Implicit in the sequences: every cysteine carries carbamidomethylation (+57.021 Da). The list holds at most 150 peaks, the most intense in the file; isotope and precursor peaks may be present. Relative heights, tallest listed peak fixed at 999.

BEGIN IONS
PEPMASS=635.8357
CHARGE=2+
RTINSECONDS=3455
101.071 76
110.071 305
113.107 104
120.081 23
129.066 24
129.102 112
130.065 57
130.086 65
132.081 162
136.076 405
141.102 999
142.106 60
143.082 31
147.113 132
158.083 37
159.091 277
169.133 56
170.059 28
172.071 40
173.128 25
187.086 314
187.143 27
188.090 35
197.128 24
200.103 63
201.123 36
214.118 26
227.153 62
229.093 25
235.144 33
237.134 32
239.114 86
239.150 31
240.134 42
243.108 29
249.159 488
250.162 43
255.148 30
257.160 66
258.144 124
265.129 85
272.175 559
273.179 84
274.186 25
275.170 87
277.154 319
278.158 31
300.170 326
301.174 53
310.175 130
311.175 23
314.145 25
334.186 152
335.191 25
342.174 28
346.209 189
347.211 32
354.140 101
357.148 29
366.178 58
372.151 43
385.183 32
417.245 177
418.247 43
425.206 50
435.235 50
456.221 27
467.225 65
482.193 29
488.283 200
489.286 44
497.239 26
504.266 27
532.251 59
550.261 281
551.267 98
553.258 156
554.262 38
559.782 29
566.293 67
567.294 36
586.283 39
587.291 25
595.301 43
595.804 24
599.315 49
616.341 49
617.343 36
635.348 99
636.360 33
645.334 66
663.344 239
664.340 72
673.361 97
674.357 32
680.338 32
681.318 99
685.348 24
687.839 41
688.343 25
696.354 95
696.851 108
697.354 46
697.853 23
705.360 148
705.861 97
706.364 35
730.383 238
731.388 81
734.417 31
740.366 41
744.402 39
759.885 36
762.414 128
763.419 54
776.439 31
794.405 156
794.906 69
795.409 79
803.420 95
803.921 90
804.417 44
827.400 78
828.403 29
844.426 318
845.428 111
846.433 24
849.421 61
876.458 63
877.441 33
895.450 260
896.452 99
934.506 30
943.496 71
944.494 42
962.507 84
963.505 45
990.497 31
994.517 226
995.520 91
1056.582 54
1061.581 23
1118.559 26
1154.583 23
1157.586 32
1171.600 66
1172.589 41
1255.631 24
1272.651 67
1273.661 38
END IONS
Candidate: LYVTLQGADYK
Conf.: secure
Precursor mass error: -2.9 ppm
Matched intensity: 24%
Cleavages seen: 9 of 10
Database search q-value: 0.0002
From protein: Putative lipoprotein (PBR_1205, D8DZ94)
Protein positions: 181-191
Organism: Segatella baroniae
Observed mass: 1269.657 Da
Fragment annotation:
| m/z | ion |
|---|---|
| 101.071 | immonium Q |
| 129.102 | y1-H2O |
| 130.086 | y1-NH3 |
| 136.076 | immonium Y |
| 147.113 | y1 |
| 249.159 | a2 |
| 250.162 | a2 13C |
| 277.154 | b2 |
| 278.158 | b2 13C |
| 310.175 | y2 |
| 372.151 | int QGAD |
| 425.206 | y3 |
| 553.258 | y5 |
| 554.262 | y5 13C |
| 681.318 | y6 |
| 794.405 | y7 |
| 795.409 | y7 13C |
| 877.441 | y8-H2O |
| 895.450 | y8 |
| 896.452 | y8 13C |
| 943.496 | b9-H2O |
| 944.494 | b9-H2O 13C |
| 994.517 | y9 |
| 995.520 | y9 13C |
| 1157.586 | y10 |
Probably co-isolated: LWPVHTDLVNGGQAAAQK, charge 3, m/z 635.67; its peaks: y2 275.170, b2 300.170, y3 346.209, y4 417.245, y5 488.283, y6 616.341, y7 673.361, y8 730.383, y9 844.426, b7 849.421, b8 962.507, y11 1056.582, b9 1061.581, y12 1171.600, y13 1272.651

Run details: The biological material was derived from Segatella baroniae B14. The sample: strain: B14; material: cells; medium: M2-B. The protein sample was treated with trypsin for digestion. Setup: Q Exactive HF, HCD.